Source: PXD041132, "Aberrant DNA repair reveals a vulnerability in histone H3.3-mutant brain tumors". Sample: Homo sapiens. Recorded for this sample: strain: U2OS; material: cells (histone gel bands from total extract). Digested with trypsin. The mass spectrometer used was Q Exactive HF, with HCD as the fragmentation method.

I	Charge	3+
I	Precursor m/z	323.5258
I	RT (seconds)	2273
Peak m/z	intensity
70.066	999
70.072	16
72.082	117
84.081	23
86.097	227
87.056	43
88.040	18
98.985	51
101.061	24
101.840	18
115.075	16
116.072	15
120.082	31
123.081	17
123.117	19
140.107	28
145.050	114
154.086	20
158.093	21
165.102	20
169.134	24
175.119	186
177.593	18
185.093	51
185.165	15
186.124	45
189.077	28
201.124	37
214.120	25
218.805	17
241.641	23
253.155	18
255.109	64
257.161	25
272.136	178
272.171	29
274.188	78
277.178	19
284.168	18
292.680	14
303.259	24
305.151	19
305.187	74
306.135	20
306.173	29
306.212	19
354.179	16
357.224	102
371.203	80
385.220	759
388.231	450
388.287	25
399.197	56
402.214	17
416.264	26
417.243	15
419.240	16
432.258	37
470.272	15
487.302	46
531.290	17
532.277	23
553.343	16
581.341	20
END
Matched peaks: {"175.119": "y1", "274.188": "y2", "388.231": "y3", "487.302": "y4", "292.680": "y5 2+", "272.136": "b2", "385.220": "b3", "241.641": "b4 2+", "581.341": "b5", "158.093": "y1-NH3", "257.161": "y2-NH3", "371.203": "y3-NH3", "470.272": "y4-NH3", "284.168": "y5-NH3 2+", "255.109": "b2-NH3", "88.040": "a1", "357.224": "a3", "553.343": "a5", "186.124": "internal VN-CO", "214.120": "internal VN", "70.066": "P immonium", "72.082": "V immonium", "86.097": "L/I immonium", "87.056": "N immonium"}
Best candidate: DRLPVNVR 99%
PTMs: none
Formula: C41H73N15O12
Calculated mass: 967.5563 Da
Error: -0.8 ppm
Backbone bonds with an ion: 6 of 7
Taxon: Homo sapiens